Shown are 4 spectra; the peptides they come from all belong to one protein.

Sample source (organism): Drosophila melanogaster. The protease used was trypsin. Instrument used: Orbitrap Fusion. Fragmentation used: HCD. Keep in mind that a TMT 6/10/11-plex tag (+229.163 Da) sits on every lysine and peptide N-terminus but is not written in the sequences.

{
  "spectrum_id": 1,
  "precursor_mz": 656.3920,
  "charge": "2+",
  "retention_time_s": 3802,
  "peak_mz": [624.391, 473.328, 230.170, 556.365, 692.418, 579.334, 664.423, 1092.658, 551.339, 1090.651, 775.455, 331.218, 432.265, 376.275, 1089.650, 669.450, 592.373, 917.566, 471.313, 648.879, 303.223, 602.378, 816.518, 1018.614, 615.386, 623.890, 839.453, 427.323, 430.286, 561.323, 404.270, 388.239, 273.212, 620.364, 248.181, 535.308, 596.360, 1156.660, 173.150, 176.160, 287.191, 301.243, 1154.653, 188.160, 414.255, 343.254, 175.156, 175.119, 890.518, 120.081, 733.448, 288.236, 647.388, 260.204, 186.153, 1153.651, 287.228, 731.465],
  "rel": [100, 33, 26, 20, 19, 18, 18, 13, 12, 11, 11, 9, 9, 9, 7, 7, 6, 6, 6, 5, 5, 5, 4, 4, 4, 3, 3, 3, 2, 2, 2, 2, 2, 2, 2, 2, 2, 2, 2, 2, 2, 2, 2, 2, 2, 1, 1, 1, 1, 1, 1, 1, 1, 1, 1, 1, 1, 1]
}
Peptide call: TTFIM(ox)PK (prob. 0.99)
Interpreted peaks: 120.08 -> imm F, 230.17 -> tag ion, 303.22 -> a1, 331.22 -> b1, 376.28 -> y1, 404.27 -> a2, 414.26 -> b2-H2O, 432.27 -> b2, 473.33 -> y2, 551.34 -> a3, 556.37 -> y3-CH4SO, 561.32 -> b3-H2O, 579.33 -> b3, 620.36 -> y3, 624.39 -> precursor-CH4SO++, 647.39 -> precursor-H2O++, 664.42 -> a4, 669.45 -> y4-CH4SO, 692.42 -> b4, 733.45 -> y4, 775.46 -> b5-CH4SO, 816.52 -> y5-CH4SO, 839.45 -> b5, 917.57 -> y6-CH4SO

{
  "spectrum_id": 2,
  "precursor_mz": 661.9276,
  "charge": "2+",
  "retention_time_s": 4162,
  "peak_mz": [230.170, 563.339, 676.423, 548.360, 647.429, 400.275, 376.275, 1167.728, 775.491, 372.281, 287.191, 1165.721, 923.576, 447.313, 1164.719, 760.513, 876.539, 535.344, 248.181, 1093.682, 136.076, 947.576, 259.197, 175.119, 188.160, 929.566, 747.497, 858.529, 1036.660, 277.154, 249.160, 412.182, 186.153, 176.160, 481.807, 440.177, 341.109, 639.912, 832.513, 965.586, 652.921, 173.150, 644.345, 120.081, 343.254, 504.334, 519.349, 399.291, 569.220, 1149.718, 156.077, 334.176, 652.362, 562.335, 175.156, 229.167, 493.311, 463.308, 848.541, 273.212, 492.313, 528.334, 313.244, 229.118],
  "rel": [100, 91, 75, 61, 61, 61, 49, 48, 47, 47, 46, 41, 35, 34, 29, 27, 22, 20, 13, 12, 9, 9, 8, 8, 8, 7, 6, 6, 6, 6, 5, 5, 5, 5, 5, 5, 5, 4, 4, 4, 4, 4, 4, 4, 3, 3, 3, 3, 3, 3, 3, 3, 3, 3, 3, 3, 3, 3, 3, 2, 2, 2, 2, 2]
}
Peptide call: GIYIVTAK (prob. 0.99)
Interpreted peaks: 136.08 -> imm Y, 230.17 -> tag ion, 249.16 -> int. IY-CO, 259.20 -> a1, 277.15 -> int. IY, 287.19 -> b1, 372.28 -> a2, 376.28 -> y1, 400.28 -> b2, 447.31 -> y2, 535.34 -> a3, 548.36 -> y3, 563.34 -> b3, 647.43 -> y4, 652.92 -> precursor-H2O++, 676.42 -> b4, 747.50 -> a5, 760.51 -> y5, 775.49 -> b5, 848.54 -> a6, 858.53 -> b6-H2O, 876.54 -> b6, 923.58 -> y6, 929.57 -> b7-H2O, 947.58 -> b7, 1036.66 -> y7

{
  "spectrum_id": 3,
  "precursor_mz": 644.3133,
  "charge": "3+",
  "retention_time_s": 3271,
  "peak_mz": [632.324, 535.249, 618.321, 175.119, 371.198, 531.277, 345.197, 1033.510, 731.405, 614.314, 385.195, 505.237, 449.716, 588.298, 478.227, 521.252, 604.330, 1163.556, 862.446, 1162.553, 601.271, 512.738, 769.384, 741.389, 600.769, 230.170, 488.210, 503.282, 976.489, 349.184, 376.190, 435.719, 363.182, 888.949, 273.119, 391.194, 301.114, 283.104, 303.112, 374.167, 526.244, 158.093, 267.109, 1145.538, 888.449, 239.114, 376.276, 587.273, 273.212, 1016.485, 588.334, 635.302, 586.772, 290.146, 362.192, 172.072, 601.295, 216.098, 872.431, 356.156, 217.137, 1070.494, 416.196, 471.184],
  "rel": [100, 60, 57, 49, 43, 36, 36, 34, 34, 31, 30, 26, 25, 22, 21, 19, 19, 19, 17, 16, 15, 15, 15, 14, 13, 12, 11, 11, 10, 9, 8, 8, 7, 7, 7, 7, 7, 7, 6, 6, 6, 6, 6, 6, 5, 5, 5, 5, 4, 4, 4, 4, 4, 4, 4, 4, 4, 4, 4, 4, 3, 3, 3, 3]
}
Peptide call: DWTHEGNMIINTDR (prob. 0.99)
Interpreted peaks: 158.09 -> y1-NH3, 172.07 -> int. GN, 175.12 -> y1, 216.10 -> int. NT, 230.17 -> tag ion, 239.11 -> int. TH, 267.11 -> int. HE, 273.12 -> y2-NH3, 283.10 -> int. EGN-H2O, 290.15 -> y2, 301.11 -> int. EGN, 303.11 -> int. GNM, 345.20 -> b1, 374.17 -> y3-NH3, 376.19 -> b4-H2O++, 385.20 -> b4++, 391.19 -> y3, 416.20 -> int. GNMI, 449.72 -> b5++, 478.23 -> b6++, 488.21 -> y4-NH3, 503.28 -> a2, 505.24 -> y4, 526.24 -> b7-H2O++, 531.28 -> b2, 535.25 -> b7++, 600.77 -> b8++, 601.27 -> b8++ M+1, 601.30 -> y5-NH3, 604.33 -> a3, 614.31 -> b3-H2O, 618.32 -> y5, 632.32 -> b3, 731.41 -> y6, 741.39 -> a4, 769.38 -> b4, 862.45 -> y7, 976.49 -> y8, 1016.49 -> y9-NH3, 1033.51 -> y9, 1162.55 -> y10, 1163.56 -> y10 M+1

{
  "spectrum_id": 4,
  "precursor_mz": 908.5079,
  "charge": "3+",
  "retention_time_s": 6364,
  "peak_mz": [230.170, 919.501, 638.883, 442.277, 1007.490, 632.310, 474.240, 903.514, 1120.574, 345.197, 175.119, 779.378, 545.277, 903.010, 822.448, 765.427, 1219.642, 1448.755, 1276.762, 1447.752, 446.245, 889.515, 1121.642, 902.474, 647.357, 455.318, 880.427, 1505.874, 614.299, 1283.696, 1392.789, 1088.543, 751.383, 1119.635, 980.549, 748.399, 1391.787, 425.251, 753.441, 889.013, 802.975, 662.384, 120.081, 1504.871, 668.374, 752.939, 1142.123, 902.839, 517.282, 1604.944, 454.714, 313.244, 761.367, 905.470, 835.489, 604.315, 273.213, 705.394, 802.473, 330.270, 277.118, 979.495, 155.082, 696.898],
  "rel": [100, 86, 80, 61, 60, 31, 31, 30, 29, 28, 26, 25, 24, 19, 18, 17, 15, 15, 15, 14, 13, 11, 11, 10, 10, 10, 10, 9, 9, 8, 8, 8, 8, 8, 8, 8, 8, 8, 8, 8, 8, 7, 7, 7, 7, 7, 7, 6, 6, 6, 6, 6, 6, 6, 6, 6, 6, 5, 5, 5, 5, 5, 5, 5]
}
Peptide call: DEASFEVIVLDKPGPPEGPLR (prob. 0.99)
Interpreted peaks: 120.08 -> imm F, 155.08 -> int. PG, 175.12 -> y1, 230.17 -> tag ion, 277.12 -> int. FE, 345.20 -> b1, 425.25 -> y4-NH3, 442.28 -> y4, 446.25 -> a2, 455.32 -> int. KP, 474.24 -> b2, 517.28 -> a3, 545.28 -> b3, 604.32 -> a4, 614.30 -> b4-H2O, 632.31 -> b4, 638.88 -> y10++, 668.37 -> y6, 748.40 -> y7-NH3, 751.38 -> a5, 752.94 -> y12++, 753.44 -> y12++ M+1, 761.37 -> b5-H2O, 765.43 -> y7, 779.38 -> b5, 802.47 -> y13++, 802.98 -> y13++ M+1, 822.45 -> y8, 902.47 -> y9-NH3, 902.84 -> precursor-NH3+++, 903.01 -> b12++, 903.51 -> b12++ M+1, 919.50 -> y9, 979.50 -> a7, 1007.49 -> b7, 1120.57 -> b8, 1219.64 -> b9, 1276.76 -> y10, 1391.79 -> y11, 1392.79 -> y11 M+1, 1447.75 -> b11, 1448.76 -> b11 M+1, 1504.87 -> y12, 1505.87 -> y12 M+1
Likely interfering peptide: ATSTGPGTADVNIEYIQDLSSLSR/3 at m/z 908.80, with 647.36 -> b5, 662.38 -> y6, 905.47 -> y8, 1088.54 -> b10

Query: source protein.
Bent, isoform F (bt, D1YSG0).